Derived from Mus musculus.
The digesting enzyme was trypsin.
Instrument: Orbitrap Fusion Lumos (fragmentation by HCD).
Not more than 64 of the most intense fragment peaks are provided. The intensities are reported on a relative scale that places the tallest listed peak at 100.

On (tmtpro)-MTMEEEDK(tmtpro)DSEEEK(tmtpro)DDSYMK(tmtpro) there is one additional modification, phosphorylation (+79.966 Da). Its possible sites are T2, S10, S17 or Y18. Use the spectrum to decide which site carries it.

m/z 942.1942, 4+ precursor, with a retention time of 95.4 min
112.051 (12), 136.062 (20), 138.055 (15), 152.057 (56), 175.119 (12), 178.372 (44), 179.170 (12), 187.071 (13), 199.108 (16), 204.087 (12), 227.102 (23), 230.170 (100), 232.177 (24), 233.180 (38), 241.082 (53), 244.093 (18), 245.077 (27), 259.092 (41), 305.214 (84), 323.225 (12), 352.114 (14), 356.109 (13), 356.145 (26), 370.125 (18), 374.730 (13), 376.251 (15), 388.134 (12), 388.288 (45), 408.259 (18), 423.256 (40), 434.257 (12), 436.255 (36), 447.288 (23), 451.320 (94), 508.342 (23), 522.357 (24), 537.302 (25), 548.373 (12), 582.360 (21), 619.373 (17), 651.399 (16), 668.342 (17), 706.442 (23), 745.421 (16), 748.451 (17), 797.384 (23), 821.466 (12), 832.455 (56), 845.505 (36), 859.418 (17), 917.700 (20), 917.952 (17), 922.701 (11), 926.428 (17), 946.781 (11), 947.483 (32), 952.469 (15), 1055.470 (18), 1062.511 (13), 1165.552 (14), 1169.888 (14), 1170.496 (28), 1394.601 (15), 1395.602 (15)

For y4 at 832.455, y5 at 947.483 and y6 at 1062.511, S10 gives a match and placement on S17 gives none. On the basis of b2 at 537.302, b4 at 797.384 and b7 at 1170.496, the site that fits is S10, not T2. It is S10, and not Y18, that fits y3 at 745.421, y4 at 832.455 and y5 at 947.483. The peptide is (tmtpro)-MTMEEEDK(tmtpro)DS(ph)EEEK(tmtpro)DDSYMK(tmtpro), with the modification on S10.

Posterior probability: 0.99
Fragment matches: 451.32 -> y1 | 582.36 -> y2 | 745.42 -> y3 | 832.46 -> y4 | 947.48 -> y5 | 1062.51 -> y6 | 436.26 -> b1 | 537.30 -> b2 | 668.34 -> b3 | 797.38 -> b4 | 926.43 -> b5 | 1055.47 -> b6 | 1170.50 -> b7 | 859.42 -> b9²⁺ | 408.26 -> a1 | 917.70 -> p-H3PO4⁴⁺ | 370.13 -> int(EEE-H2O) | 388.13 -> int(EEE) | 305.21 -> whole tag | 917.95 -> p-H3PO4⁴⁺ iso1